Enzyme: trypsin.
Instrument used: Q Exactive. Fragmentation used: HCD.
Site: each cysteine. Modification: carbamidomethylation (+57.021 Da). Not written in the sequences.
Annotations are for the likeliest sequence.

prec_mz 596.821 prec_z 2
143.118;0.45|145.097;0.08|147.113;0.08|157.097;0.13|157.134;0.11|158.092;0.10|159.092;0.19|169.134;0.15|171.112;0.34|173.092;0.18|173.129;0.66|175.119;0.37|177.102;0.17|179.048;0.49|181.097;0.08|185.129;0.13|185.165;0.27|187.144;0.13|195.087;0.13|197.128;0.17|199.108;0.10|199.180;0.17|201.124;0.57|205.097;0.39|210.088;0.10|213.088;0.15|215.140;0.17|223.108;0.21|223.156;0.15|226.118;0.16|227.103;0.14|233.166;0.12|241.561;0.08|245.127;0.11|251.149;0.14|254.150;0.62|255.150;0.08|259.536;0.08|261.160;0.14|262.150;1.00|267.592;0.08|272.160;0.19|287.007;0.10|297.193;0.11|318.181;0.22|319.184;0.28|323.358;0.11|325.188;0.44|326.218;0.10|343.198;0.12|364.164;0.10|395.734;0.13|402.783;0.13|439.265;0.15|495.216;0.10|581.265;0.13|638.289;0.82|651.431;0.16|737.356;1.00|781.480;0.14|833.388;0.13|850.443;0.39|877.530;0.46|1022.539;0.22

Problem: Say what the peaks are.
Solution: 262.150: y2, 737.356: y7, 638.289: y6, 254.150: b3-H2O, 143.118: a2, 325.188: b4-H2O, 205.097: int. GF, 850.443: y8, 175.119: y1, 171.112: b2, 1022.539: y10, 272.160: b3, 173.092: int. TA, 197.128: int. IT-H2O, 215.140: int. IT, 177.102: int. GF-CO, 187.144: int. IT-CO, 185.129: int. AI, 157.097: int. VG, 581.265: y5, 343.198: b4, 157.134: int. AI-CO, 245.127: y2-NH3, 158.092: y1-NH3, 145.097: int. TA-CO

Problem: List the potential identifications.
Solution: GITAIVGGFDSR [secure]

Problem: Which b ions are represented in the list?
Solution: b2, b3 and b4.

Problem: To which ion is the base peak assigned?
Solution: m/z 262.150 is identified as y2, representing the last 2 residues (SR), charge 1+.